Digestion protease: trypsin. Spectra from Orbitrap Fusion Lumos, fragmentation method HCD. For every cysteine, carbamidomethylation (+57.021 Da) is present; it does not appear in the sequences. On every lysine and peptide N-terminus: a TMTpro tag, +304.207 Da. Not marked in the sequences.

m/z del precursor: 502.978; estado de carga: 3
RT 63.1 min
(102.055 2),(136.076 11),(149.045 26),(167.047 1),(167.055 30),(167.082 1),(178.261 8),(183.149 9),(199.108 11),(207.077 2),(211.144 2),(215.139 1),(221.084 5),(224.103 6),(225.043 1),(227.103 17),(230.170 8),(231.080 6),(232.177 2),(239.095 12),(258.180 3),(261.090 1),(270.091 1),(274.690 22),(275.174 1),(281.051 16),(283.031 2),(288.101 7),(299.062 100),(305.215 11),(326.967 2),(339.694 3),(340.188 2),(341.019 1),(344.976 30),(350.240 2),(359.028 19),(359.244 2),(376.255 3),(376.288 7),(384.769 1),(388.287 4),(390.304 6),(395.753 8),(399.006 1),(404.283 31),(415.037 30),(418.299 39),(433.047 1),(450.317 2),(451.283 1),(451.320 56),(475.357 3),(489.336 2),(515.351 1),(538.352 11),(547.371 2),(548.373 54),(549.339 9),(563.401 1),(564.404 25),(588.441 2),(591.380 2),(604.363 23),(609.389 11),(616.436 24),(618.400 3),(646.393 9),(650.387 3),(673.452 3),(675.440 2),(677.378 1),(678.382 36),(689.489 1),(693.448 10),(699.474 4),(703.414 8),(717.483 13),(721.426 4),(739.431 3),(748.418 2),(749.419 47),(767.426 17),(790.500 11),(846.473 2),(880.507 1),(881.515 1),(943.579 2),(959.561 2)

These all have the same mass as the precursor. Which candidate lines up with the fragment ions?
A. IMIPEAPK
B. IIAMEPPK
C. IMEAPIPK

Answer: C
Count of matched b and y ions: 6 for A, 5 for B and 9 for C.

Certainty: 0.99
Peak labels: 451.320 y1; 548.373 y2; 749.419 b4; 418.299 b1; 678.382 b3; 274.690 y2++; 305.215 intact tag; 549.339 b2; 390.304 a1; 721.426 a4; 650.387 a3; 846.473 b5; 102.055 immonium E; 959.561 b6